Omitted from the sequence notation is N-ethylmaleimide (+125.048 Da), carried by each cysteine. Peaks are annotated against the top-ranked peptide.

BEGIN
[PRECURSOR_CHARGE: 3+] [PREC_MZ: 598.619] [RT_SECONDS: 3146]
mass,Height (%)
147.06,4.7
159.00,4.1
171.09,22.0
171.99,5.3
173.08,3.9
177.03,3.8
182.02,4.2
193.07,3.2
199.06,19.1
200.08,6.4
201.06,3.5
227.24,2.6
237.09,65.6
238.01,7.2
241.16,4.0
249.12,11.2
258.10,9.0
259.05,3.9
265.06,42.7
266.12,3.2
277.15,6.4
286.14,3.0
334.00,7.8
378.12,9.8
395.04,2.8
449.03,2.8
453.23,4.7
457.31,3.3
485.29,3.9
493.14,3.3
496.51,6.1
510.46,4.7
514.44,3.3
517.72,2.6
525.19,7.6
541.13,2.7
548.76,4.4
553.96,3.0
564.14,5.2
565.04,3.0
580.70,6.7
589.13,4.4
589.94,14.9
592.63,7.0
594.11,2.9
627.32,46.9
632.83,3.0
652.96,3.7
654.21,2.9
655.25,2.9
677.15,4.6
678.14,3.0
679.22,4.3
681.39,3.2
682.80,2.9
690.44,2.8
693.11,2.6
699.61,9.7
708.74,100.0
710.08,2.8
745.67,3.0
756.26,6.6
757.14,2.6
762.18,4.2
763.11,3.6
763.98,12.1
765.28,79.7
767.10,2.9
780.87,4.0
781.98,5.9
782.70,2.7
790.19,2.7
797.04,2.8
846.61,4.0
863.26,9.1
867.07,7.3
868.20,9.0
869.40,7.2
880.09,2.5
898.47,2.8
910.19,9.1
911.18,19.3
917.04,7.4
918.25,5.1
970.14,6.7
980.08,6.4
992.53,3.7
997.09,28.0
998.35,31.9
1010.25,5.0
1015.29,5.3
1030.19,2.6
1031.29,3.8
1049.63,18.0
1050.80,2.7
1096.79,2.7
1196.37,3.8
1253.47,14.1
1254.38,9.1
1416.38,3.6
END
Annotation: 708.74: y12++ | 765.28: y13++ | 237.09: a2 | 627.32: y11++ | 265.06: b2 | 589.94: y10-H2O++ | 1253.47: y11 | 249.12: y4++ | 378.12: b3 | 1254.38: y11 isotope | 863.26: y7 | 525.19: y9++ | 147.06: y1 | 992.53: y8 | 541.13: b4
Best hit: TYIYGFGETEHTTFK
Probability: 99%
Chemical formula: C84H116N18O26; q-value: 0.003; Protein match: Sucrase-isomaltase, intestinal (Mgam, A0A571BF69); Neutral mass: 1792.835 Da; Specificity: one end was not made by the enzyme; Residues the ladder does not order: T1-Y2, G5-F6, T9-H11, T12-F14

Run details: The proteins were cleaved with trypsin. Run on Orbitrap Fusion Lumos, fragmented with HCD. The fragment scans are low resolution (about ±0.5 m/z).